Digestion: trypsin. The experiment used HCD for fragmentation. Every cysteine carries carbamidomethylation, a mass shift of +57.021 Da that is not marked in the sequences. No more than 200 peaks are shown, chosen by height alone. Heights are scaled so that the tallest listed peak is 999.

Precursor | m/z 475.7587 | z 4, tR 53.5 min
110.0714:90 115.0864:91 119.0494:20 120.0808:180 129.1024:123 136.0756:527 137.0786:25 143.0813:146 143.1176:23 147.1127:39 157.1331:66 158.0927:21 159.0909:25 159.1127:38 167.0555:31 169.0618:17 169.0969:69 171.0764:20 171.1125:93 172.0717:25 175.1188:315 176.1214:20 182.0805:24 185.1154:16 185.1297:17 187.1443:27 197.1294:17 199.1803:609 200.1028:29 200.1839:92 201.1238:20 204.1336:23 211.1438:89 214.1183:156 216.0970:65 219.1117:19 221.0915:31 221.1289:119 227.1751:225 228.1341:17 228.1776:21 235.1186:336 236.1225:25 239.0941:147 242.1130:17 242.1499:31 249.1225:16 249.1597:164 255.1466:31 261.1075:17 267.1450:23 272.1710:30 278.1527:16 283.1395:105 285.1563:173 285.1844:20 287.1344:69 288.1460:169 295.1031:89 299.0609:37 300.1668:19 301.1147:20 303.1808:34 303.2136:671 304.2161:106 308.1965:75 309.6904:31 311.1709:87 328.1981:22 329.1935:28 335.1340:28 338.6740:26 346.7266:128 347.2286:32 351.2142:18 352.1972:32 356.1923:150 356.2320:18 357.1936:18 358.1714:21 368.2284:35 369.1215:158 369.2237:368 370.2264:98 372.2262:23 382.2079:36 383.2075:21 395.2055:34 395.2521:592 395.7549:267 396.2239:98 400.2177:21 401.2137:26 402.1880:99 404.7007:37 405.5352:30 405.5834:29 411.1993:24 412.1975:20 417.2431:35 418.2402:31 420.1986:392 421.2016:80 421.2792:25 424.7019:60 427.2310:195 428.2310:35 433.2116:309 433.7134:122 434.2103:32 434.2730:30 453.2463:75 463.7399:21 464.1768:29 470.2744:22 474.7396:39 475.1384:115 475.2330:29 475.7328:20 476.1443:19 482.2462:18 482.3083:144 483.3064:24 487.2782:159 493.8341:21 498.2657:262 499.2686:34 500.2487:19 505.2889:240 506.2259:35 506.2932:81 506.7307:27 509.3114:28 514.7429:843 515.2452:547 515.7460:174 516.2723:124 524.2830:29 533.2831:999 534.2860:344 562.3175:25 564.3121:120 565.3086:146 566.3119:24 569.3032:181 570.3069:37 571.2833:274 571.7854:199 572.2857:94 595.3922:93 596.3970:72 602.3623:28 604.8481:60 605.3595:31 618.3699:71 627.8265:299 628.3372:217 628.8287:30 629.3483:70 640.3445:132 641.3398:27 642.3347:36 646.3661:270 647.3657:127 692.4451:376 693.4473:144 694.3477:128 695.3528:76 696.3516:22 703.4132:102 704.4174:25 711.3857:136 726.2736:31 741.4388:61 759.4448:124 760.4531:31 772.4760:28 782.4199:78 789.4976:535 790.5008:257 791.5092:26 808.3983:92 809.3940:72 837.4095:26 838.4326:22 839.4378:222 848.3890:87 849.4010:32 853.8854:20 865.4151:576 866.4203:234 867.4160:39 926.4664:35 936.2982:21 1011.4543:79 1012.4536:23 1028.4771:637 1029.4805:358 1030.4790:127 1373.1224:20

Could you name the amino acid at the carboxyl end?
Arginine, symbol R.

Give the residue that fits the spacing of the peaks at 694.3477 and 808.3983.
Taking the difference yields 114.0506, in agreement with asparagine (N), residue mass 114.0429.

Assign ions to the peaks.
533.2831,b5+
514.7429,y8++
303.2136,y2+
1028.4771,y8+
199.1803,internal-LI-CO
865.4151,y7+
515.2452,y8++ 13C
136.0756,imm. Y
420.1986,b4+
1029.4805,y8+ 13C
534.2860,b5+ 13C
235.1186,b2+
175.1188,y1+
433.2116,y7++
627.8265,y10++
571.2833,y9++
646.3661,b6+
505.2889,a5+
866.4203,y7+ 13C
227.1751,internal-LI
571.7854,y9++ 13C
120.0808,imm. F
515.7460,y8++ 13C2
288.1460,b3-H2O+
565.3086,y4+
694.3477,y5+
1030.4790,y8+ 13C2
647.3657,b6+ 13C
759.4448,b7+
433.7134,y7++ 13C
304.2161,y2+ 13C
283.1395,internal-PAN
402.1880,b4-H2O+
396.2239,internal-PANL
572.2857,y9++ 13C2
808.3983,y6+
200.1839,internal-LI-CO 13C
110.0714,imm. H
848.3890,y7-NH3+
506.2932,a5+ 13C
421.2016,b4+ 13C
1011.4543,y8-NH3+
695.3528,y5+ 13C
618.3699,a6+
169.0969,internal-PA
741.4388,b7-H2O+
424.7019,y7-NH3++
867.4160,y7+ 13C2
404.7007,y6++
506.2259,y8-NH3++
760.4531,b7+ 13C
221.0915,internal-YG
418.2402,y3+
464.1768,internal-YGNE
335.1340,internal-YGN
509.3114,internal-PANLI
506.7307,y8-NH3++ 13C
401.2137,y3-NH3+
338.6740,y5-H2O++
137.0786,imm. Y 13C
236.1225,b2+ 13C
172.0717,internal-GN
566.3119,y4+ 13C
1012.4536,y8-NH3+ 13C
267.1450,b5++
696.3516,y5+ 13C2
158.0927,y1-NH3+
228.1776,internal-LI 13C
301.1147,internal-GNE
176.1214,y1+ 13C
228.1341,internal-NL

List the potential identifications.
HPANLILIYGNEFDKR
Reliability: 99%

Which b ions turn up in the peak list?
b2, b4, b5, b6 and b7.

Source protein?
Interleukin-20 receptor subunit alpha (IL20RA, Q9UHF4), residues 284 to 299.

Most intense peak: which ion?
That peak, m/z 533.2831, is b5+: the first 5 residues (HPANL), charge 1+.

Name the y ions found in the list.
y1, y2, y3, y4, y5, y6, y7, y8, y9 and y10.